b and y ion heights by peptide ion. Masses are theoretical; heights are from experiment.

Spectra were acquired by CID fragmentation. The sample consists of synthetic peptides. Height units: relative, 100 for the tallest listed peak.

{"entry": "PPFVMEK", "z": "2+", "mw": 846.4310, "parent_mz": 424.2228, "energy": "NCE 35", "ions": {"147.113": [12, "y1"], "195.113": [4, "b2"], "276.155": [3, "y2"], "327.170": [1, "y5^2+"], "342.181": [4, "b3"], "375.696": [94, "y6^2+"], "407.196": [8, "y3"], "441.250": [8, "b4"], "506.264": [10, "y4"], "572.290": [15, "b5"], "653.333": [25, "y5"], "701.333": [48, "b6"], "750.385": [100, "y6"]}}

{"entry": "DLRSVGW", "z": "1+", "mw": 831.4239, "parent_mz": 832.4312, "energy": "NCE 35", "ions": {"385.219": [4, "b3"], "472.251": [1, "b4"], "571.320": [3, "b5"], "604.320": [3, "y5"], "628.341": [6, "b6"], "717.404": [100, "y6"]}}

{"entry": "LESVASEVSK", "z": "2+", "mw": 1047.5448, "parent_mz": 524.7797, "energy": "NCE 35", "ions": {"234.145": [2, "y2"], "243.134": [36, "b2"], "330.166": [5, "b3"], "333.213": [2, "y3"], "403.716": [1, "y8^2+"], "429.234": [5, "b4"], "462.256": [3, "y4"], "500.271": [4, "b5"], "549.288": [15, "y5"], "587.304": [1, "b6"], "620.325": [33, "y6"], "719.393": [9, "y7"], "806.425": [100, "y8"], "815.415": [2, "b8"], "902.447": [1, "b9"], "935.468": [2, "y9"]}}

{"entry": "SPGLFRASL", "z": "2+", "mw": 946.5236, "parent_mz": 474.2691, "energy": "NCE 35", "ions": {"185.092": [14, "b2"], "219.134": [6, "y2"], "223.640": [5, "y4^2+"], "242.114": [18, "b3"], "290.171": [1, "y3"], "297.174": [1, "y5^2+"], "355.198": [30, "b4"], "365.206": [3, "b7^2+"], "382.227": [10, "y7^2+"], "408.722": [21, "b8^2+"], "430.753": [77, "y8^2+"], "446.272": [18, "y4"], "502.266": [5, "b5"], "593.341": [100, "y5"], "658.367": [6, "b6"], "706.425": [11, "y6"], "729.404": [9, "b7"], "763.446": [51, "y7"], "816.436": [9, "b8"], "860.499": [2, "y8"]}}

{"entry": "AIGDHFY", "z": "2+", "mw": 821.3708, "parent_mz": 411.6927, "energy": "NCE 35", "ions": {"185.128": [23, "b2"], "376.174": [3, "y6^2+"], "494.236": [2, "b5"], "638.257": [100, "y5"], "641.304": [2, "b6"]}}

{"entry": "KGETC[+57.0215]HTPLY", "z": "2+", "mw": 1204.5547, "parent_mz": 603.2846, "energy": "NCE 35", "ions": {"182.081": [2, "y1"], "295.165": [5, "y2"], "392.218": [39, "y3"], "407.679": [5, "b7^2+"], "456.206": [7, "b8^2+"], "493.266": [12, "y4"], "510.726": [5, "y8^2+"], "512.748": [100, "b9^2+"], "539.237": [5, "y9^2+"], "576.245": [7, "b5"], "713.304": [20, "b6"], "814.351": [93, "b7"], "1024.488": [5, "b9"], "1077.467": [12, "y9"]}}

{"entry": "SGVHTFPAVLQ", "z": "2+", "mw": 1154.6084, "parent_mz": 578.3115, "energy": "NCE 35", "ions": {"260.160": [40, "y2"], "359.229": [3, "y3"], "381.188": [1, "b4"], "448.735": [11, "b9^2+"], "456.751": [1, "y8^2+"], "482.236": [2, "b5"], "505.277": [30, "b10^2+"], "527.319": [18, "y5"], "629.304": [16, "b6"], "674.387": [2, "y6"], "797.394": [11, "b8"], "896.462": [100, "b9"], "1009.547": [92, "b10"], "1011.562": [3, "y9"]}}